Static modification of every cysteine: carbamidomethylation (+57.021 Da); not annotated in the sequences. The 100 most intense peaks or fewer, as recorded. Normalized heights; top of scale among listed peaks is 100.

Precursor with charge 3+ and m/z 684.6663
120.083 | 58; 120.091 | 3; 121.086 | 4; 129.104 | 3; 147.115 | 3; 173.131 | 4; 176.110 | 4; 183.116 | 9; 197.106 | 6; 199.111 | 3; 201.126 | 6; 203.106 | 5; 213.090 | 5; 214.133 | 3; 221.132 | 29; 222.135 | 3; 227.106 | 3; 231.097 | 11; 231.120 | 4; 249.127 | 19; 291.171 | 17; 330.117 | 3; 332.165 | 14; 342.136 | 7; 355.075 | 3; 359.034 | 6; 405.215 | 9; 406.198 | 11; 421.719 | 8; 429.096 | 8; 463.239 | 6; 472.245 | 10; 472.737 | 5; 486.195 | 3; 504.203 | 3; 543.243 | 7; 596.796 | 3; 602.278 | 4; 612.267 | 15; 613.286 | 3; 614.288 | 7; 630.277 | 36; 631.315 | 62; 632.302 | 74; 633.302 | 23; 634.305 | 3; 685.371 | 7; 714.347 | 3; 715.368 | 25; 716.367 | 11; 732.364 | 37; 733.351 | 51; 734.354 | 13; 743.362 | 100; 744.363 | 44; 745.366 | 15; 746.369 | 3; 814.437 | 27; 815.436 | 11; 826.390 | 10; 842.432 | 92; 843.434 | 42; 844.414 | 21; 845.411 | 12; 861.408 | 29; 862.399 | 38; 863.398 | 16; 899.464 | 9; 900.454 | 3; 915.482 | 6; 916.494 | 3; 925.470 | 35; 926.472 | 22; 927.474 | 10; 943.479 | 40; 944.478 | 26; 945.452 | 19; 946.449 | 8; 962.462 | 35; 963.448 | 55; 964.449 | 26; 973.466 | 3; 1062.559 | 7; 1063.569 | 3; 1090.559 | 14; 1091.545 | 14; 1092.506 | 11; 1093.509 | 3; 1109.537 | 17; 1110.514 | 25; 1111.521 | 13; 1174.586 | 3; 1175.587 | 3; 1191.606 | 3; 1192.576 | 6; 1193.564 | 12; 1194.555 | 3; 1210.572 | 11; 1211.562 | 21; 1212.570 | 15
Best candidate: RPCESLVTFTETPENGSK
How sure: 99%
PTMs: only the fixed ones | Molecular formula: C86H138N24O32S | Monoisotopic mass: 2050.9630 Da | Error: +6.9 ppm | Intensity explained: 63% | Cleavages seen: 12 of 17 | Taxon: Homo sapiens | Neutral mass: 2050.977 Da
Labelled peaks: 147.115 is y1, 291.171 is y3, 405.215 is y4, 631.315 is y6, 732.364 is y7, 861.408 is y8, 962.462 is y9, 1109.537 is y10, 1210.572 is y11, 543.243 is b4, 630.277 is b5, 743.362 is b6, 842.432 is b7, 421.719 is b7 2+, 943.479 is b8, 472.245 is b8 2+, 1090.559 is b9, 1191.606 is b10, 129.104 is y1-H2O, 614.288 is y6-NH3, 714.347 is y7-H2O, 1092.506 is y10-NH3, 1192.576 is y11-H2O, 1193.564 is y11-NH3, 612.267 is b5-H2O, 925.470 is b8-H2O, 463.239 is b8-H2O 2+, 1174.586 is b10-NH3, 602.278 is a5, 715.368 is a6, 814.437 is a7, 915.482 is a8, 1062.559 is a9, 173.131 is SL-CO internal, 183.116 is SL-H2O internal, 199.111 is TP internal, 201.126 is SL internal, 221.132 is TF-CO internal, 227.106 is PE internal, 249.127 is TF internal, 120.083 is Imm-F, 121.086 is Imm-F M+1, 222.135 is TF-CO internal M+1, 716.367 is a6 M+1, 744.363 is b6 M+1, 745.366 is b6 M+2, 746.369 is b6 M+3, 815.436 is a7 M+1, 843.434 is b7 M+1, 926.472 is b8-H2O M+1, 927.474 is b8-H2O M+2, 944.478 is b8 M+1, 1063.569 is a9 M+1, 1093.509 is y10-NH3 M+1, 1175.587 is b10-NH3 M+1

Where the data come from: The biological source of the sample is Homo sapiens. Note that fragmentation was by HCD.